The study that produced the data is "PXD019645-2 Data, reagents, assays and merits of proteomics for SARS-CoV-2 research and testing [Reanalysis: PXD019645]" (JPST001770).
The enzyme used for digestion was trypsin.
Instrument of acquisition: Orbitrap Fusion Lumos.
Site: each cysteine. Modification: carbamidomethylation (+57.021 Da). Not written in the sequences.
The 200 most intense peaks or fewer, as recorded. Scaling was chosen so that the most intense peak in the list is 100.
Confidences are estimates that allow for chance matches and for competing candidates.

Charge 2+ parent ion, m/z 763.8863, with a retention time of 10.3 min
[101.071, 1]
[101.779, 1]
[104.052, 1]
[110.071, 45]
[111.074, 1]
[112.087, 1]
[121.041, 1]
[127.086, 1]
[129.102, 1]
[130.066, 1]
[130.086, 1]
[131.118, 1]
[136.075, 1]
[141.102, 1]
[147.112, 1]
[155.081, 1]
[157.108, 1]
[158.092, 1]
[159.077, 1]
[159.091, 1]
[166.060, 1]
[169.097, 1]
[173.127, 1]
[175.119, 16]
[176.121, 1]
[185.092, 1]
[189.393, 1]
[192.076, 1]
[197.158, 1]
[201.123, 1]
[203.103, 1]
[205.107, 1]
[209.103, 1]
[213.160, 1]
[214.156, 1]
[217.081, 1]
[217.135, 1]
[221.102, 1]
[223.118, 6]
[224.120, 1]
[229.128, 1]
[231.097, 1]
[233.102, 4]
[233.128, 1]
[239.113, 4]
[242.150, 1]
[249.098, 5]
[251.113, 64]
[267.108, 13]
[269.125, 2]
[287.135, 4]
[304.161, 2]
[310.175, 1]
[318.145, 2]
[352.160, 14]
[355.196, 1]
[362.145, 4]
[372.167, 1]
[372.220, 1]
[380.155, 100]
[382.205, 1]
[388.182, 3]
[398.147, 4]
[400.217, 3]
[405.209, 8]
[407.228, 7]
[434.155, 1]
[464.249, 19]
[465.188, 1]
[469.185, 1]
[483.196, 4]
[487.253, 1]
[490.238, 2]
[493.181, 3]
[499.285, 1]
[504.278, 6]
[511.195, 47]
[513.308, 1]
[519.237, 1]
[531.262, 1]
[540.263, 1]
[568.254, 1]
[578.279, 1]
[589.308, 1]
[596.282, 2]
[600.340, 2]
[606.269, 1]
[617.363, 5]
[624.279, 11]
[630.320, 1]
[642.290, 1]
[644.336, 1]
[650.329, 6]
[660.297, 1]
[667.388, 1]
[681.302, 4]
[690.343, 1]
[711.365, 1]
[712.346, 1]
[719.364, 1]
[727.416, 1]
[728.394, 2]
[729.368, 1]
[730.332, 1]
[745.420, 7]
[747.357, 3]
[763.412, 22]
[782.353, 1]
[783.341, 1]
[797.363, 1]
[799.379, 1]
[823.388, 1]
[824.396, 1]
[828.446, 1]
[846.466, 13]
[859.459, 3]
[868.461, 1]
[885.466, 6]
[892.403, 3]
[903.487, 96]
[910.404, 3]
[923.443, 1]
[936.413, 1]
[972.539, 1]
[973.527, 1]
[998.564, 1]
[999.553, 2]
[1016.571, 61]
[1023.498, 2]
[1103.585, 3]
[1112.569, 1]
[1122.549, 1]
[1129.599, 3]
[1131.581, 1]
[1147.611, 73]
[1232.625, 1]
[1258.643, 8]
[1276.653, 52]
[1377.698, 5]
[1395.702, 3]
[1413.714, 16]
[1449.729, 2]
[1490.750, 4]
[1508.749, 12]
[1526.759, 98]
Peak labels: y1 +R at 175.119; y2 +E at 304.161; y3 +T at 405.209; y4 +V at 504.278; y5 +I at 617.363; y6 +Q at 745.420; y7 +T at 846.466; y8 +G at 903.487; y9 +I at 1016.571; y10 +M at 1147.611; y11 +E at 1276.653; y12 +H at 1413.714; b2 +[Acetyl]-AH at 251.113; b3 +E at 380.155; b4 +M at 511.195; b5 +I at 624.279; b6 +G at 681.302; b7 +T at 782.353; b8 +Q at 910.404; b9 +I at 1023.498; b10 +V at 1122.549; y1-H2O at 157.108; y1-NH3 at 158.092; y2-NH3 at 287.135; y3-NH3 at 388.182; y4-NH3 at 487.253; y5-NH3 at 600.340; y6-NH3 at 728.394; y9-H2O at 998.564; y9-NH3 at 999.553; y10-H2O at 1129.599; y11-H2O at 1258.643; y11-NH3^2+ at 630.320; y12-H2O at 1395.702; b2-H2O at 233.102; b3-H2O at 362.145; b4-H2O at 493.181; b5-H2O at 606.269; b8-H2O at 892.403; a2 at 223.118; a3 at 352.160; a5 at 596.282; parent at 1526.759; internal-GT at 159.077; internal-VT-CO at 173.127; internal-VT at 201.123; internal-TE-CO at 203.103; internal-IV at 213.160; internal-QI-CO at 214.156; internal-TE at 231.097; internal-HE-CO at 239.113; internal-QI at 242.150; internal-HE-H2O at 249.098; internal-HE at 267.108; internal-HEM at 398.147; internal-IGTQ at 400.217; imm(Q) at 101.071; imm(M) at 104.052; imm(H) at 110.071; imm(R-NH3) at 112.087; imm(H) iso1 at 111.074; y1 iso1 at 176.121; a2 iso1 at 224.120
Matches:
  [Acetyl]-AHEMIGTQIVTER 0.99
Calculated monoisotopic mass: 1525.7559 Da | Precursor error: +1.4 ppm | Matched intensity: 85% | Cleavages seen: 12 of 12 | Order not shown by the fragments: none